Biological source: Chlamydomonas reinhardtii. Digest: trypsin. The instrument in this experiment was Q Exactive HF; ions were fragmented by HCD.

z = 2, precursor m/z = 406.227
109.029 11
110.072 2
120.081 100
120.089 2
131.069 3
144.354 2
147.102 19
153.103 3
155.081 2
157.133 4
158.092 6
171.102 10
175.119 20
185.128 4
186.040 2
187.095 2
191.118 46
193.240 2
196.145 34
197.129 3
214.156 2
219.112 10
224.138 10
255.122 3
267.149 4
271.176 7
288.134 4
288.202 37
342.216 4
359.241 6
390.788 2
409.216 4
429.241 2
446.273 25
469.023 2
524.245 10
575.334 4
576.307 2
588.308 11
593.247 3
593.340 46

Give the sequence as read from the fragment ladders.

Precursor m/z 406.227, charge 2+, neutral mass 810.439 Da.

The y ions, taken from the C-terminus, build up from water plus a proton (19.018):
y1 175.119: +156.101 = R
y2 288.202: +113.083 = L/I
y3 359.241: +71.039 = A
y4 446.273: +87.032 = S
y5 593.340: +147.067 = F
Subtract the last y ion from the whole peptide (MH+): 218.11 = a mass that would fit A + F

b series, read from the N-terminus, beginning at a proton (1.007):
b2 219.112: +218.105 = a mass that would fit A + F
b 524.245: +305.133 = residues left unassigned
How far from the last b ion to MH+ minus water? 269.19 = a mass that would fit L/I + R

That gives [218.105]FSALR; these steps do not settle the rest. L is written for L/I.

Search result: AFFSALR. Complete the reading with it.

AF weighs 218.106, for the gap of 218.105.
The whole peptide comes to 810.439 Da, against 810.439 measured.

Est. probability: 0.99
Peak assignments: imm. F = 120.081, y5 = 593.340, a2 = 191.118, y2 = 288.202, y4 = 446.273, y1 = 175.119, b2 = 219.112, b5 = 524.245, y2-NH3 = 271.176, y1-NH3 = 158.092, y3 = 359.241, y5-H2O = 575.334, AL-CO internal = 157.133, AL internal = 185.128, y3-NH3 = 342.216, y5-NH3 = 576.307, y4-NH3 = 429.241